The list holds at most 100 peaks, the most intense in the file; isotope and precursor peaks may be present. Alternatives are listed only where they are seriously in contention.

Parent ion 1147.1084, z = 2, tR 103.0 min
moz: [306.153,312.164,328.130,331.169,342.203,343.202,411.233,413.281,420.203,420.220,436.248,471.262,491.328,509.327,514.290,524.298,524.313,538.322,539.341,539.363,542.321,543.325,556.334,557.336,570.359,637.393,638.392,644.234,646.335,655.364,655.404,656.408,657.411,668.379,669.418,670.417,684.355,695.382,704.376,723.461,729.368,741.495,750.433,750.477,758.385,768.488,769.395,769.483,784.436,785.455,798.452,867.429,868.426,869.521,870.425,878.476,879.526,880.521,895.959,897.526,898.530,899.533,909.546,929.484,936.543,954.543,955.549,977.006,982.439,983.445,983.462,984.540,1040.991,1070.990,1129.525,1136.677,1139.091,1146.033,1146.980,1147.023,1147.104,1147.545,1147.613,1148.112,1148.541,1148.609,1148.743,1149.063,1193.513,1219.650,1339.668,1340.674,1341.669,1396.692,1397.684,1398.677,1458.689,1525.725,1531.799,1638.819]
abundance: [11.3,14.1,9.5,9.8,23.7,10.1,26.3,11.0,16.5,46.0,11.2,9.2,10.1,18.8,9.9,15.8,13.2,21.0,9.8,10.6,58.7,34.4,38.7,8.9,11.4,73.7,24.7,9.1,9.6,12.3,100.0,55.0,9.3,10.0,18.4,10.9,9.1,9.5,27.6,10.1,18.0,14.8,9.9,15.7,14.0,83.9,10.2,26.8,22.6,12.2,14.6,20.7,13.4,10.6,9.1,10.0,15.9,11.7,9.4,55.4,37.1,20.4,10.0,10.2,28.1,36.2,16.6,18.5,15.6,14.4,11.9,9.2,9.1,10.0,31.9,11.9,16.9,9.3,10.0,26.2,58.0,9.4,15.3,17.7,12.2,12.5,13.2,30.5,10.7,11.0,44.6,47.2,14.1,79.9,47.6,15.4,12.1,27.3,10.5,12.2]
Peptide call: IDIVTLLEGPIFDYGNISGTR 99%
Calculated monoisotopic mass: 2292.2002 Da
Explained intensity: 59%
Bonds covered: 10 of 20
Protein's organism: Homo sapiens
Neutral mass: 2292.202 Da
Labelled peaks: 655.404 b6; 768.488 b7; 1396.692 y13; 637.393 b6-H2O; 542.321 b5; 1147.104 prec^2+; 897.526 b8; 656.408 b6 iso1; 1397.684 y13 iso1; 1340.674 y12 iso1; 420.220 y4; 1339.668 y12; 898.530 b8 iso1; 954.543 b9; 543.325 b5 iso1; 1129.525 y10; 936.543 b9-H2O; 704.376 y7; 1525.725 y14; 638.392 b6-H2O iso1; 342.203 b3; 867.429 y8; 899.533 b8 iso2; 1148.112 prec^2+ iso2; 955.549 b9 iso1; 879.526 b8-H2O; 750.477 b7-H2O; 1398.677 y13 iso2; 1147.613 prec^2+ iso1; 1341.669 y12 iso2; 868.426 y8 iso1; 524.313 b5-H2O; 1148.609 prec^2+ iso3; 1638.819 y15; 657.411 b6 iso2

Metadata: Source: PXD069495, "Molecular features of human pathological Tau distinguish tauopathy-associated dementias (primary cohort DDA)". Sample species: Homo sapiens. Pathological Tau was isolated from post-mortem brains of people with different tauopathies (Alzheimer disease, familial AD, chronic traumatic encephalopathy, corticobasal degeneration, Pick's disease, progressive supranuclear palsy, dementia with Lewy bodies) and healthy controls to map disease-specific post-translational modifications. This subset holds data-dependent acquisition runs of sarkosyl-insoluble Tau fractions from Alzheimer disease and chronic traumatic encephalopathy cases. Sample conditions: material: cerebral cortex; clinical group: Alzheimer disease; extract: sarkosyl-insoluble fraction. The digest was prepared with trypsin. Acquisition instrument: timsTOF Pro.